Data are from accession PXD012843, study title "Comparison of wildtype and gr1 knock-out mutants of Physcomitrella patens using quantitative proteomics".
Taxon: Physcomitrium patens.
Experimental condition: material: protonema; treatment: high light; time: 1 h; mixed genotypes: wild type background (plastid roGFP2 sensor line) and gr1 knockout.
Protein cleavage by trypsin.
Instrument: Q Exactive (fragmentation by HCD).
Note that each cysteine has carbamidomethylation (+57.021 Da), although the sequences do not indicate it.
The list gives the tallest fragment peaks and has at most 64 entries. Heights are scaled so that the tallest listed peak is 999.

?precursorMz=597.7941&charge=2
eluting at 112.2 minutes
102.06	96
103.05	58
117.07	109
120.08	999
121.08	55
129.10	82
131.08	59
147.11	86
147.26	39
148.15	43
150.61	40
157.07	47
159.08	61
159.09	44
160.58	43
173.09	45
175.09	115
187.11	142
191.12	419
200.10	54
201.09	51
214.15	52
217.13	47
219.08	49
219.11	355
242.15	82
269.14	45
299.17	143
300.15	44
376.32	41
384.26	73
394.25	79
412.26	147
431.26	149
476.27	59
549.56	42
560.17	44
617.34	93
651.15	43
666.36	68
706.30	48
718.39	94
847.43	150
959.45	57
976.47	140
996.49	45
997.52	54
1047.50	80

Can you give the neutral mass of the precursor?
It comes to 1193.574 Da, via (m/z − 1.00728) × 2.

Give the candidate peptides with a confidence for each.
FAEETWGNIK, 0.99

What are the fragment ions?
  102.06 imm E
  120.08 imm F
  129.10 y1-18
  147.11 y1
  159.09 imm W
  173.09 internal AE-28
  191.12 a2
  201.09 internal AE
  219.11 b2
  431.26 y4
  617.34 y5
  718.39 y6
  847.43 y7
  959.45 y8-17
  976.47 y8
  1047.50 y9

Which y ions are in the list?
y1, y4, y5, y6, y7, y8 and y9.

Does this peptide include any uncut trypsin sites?
Count: 0.

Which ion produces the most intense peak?
It is imm F at m/z 120.08: the immonium ion of phenylalanine.

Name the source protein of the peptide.
Calreticulin (LOC112294652, A9SCB3), residues 347 to 356.